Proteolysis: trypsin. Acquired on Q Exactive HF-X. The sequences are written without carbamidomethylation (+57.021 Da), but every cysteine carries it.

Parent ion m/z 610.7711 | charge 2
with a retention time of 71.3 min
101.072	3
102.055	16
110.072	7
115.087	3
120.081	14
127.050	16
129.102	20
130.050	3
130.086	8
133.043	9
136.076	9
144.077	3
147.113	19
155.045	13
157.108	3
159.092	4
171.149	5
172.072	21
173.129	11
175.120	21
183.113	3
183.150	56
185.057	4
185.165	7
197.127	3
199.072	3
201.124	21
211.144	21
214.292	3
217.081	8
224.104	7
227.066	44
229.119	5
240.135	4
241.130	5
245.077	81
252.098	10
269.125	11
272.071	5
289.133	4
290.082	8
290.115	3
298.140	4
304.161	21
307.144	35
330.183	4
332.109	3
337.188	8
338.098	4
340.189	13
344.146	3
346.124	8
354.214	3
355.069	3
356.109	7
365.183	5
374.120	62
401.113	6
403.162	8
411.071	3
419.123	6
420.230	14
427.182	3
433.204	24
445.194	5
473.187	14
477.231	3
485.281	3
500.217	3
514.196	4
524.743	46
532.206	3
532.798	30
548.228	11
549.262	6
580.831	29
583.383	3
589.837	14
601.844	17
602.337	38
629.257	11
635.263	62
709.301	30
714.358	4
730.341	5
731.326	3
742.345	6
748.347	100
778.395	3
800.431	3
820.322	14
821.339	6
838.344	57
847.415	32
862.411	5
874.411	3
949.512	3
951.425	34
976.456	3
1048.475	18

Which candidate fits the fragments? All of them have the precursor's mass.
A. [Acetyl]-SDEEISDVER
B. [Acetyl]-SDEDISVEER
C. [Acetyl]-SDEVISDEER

C = [Acetyl]-SDEVISDEER. Matching b and y ions: 7 for A, 8 for B and 12 for C.

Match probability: 0.90
Fragment matches: y(6) (748.347); b(2) (245.077); y(5) (635.263); b(3) (374.120); b(2)-H2O (227.066); y(7) (847.415); y(3) (433.204); y(2) (304.161); y(1) (175.120); a(1) (102.055); b(4) (473.187); y(4) (548.228); a(3) (346.124); a(2) (217.081); b(3)-H2O (356.109); a(4) (445.194); y(6)-H2O (730.341); DEV internal (344.146); SDE internal (332.109); y(6)-NH3 (731.326); y(1)-H2O (157.108); y(8) (976.456); b(1) (130.050)